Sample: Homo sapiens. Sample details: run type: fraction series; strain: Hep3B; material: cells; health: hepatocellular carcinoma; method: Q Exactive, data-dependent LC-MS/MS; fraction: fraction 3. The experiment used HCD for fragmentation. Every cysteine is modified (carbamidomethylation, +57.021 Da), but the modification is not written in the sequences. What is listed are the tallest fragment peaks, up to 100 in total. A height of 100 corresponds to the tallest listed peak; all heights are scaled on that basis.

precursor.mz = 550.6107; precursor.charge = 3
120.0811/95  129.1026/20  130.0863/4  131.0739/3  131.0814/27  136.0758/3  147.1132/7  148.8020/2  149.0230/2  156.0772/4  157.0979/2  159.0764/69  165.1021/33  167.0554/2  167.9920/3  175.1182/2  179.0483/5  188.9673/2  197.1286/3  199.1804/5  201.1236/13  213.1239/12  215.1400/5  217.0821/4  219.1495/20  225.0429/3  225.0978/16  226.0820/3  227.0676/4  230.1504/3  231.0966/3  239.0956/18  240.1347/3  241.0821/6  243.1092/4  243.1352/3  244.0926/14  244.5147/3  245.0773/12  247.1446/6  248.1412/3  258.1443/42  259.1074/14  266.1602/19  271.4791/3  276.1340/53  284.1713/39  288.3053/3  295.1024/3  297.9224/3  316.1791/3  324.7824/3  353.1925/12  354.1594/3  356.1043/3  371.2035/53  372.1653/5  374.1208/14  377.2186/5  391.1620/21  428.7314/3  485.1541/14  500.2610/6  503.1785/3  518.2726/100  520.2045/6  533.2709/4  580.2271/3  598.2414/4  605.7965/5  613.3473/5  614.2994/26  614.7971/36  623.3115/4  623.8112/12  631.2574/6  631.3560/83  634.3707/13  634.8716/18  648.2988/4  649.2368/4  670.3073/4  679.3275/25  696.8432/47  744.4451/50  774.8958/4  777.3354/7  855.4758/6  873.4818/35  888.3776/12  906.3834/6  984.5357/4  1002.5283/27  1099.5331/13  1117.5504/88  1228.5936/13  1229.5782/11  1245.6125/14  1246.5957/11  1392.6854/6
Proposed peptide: TGVFQDEELLFSHK
P(correct): 99%
Modifications: none; Molecular formula: C75H112N18O24; Bonds covered: 13 of 13; Measured neutral mass: 1648.810 Da
Fragment matches: imm(F) 120.0811, y1-18 129.1026, y1-17 130.0863, a2 131.0814, y1 147.1132, GV internal 157.0979, b2 159.0764, EL-28 internal 215.1400, DE-28 internal 217.0821, VF-28 internal 219.1495, SH internal 225.0978, DE-18 internal 227.0676, a3 230.1504, b3-18 240.1347, EL internal 243.1352, QD internal 244.0926, DE internal 245.0773, VF internal 247.1446, FQ-28 internal 248.1412, b3 258.1443, y2-18 266.1602, FQ internal 276.1340, y2 284.1713, y5(2+) 316.1791, y3-18 353.1925, y3 371.2035, FSH internal 372.1653, DEE internal 374.1208, FQD internal 391.1620, y7-17(2+) 428.7314, y4-18 500.2610, y4 518.2726, FQDE internal 520.2045, b5 533.2709, y5-18 613.3473, y10-18(2+) 614.2994, y10-17(2+) 614.7971, y10(2+) 623.3115, y5 631.3560, b6 648.2988, y11(2+) 696.8432, y6 744.4451, y13(2+) 774.8958, b7 777.3354, y7-18 855.4758, y7 873.4818, b8-18 888.3776, b8 906.3834, y8 1002.5283, y9-18 1099.5331, y9 1117.5504, y10-17 1228.5936, y10 1245.6125, y11 1392.6854